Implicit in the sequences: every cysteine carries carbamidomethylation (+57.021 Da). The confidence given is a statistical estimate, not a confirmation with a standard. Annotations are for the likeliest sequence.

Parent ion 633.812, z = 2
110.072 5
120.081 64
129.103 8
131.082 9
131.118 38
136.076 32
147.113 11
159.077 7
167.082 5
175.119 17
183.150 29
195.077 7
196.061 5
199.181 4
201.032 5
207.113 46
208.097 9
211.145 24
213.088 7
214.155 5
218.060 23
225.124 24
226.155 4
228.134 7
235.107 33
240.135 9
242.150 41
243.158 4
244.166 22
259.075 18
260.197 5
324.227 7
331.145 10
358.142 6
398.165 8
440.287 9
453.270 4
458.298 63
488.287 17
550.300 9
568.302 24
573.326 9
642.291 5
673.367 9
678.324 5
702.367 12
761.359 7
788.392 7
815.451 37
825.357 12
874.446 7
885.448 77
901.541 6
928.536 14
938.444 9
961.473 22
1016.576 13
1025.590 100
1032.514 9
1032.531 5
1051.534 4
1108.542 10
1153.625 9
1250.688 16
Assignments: 120.081: imm F, 129.103: y1-H2O+, 136.076: imm Y, 147.113: y1+, 207.113: a2+, 226.155: y2-H2O+, 235.107: b2+, 244.166: y2+, 398.165: int PDNA, 488.287: y4+, 642.291: int PDNAPF, 673.367: y6+, 788.392: y7+, 885.448: y8+, 1032.514: y9+
Top candidate: AYFPDNAPFPK
Confidence: 0.99
Alternatives: none close
Formula: C62H83N13O16 | Calculated mass: 1265.6081 Da | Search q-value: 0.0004 | Source protein: laccase (SMACR_06098, A0A8S8ZT16) | Residues: 590-600 | Organism: Sordaria macrospora | Order taken from the database: A1-Y2, N6-A7, P8-F9

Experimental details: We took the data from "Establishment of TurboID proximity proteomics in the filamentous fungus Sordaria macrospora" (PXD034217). In terms of species, the sample is from Sordaria macrospora. Recorded for this sample: material: mycelium; medium: Sordaria Westergaard's medium with 50 nM biotin and 40 mg/L arginine; time: 4 days growth; treatment: biotin boost 10 µM, 30 min; extract: biotin affinity purification (Strep-Tactin). Enzyme used for proteolysis: trypsin. Recorded on Q Exactive HF. Fragment peaks have been charge-reduced to 1+ wherever their charge could be determined.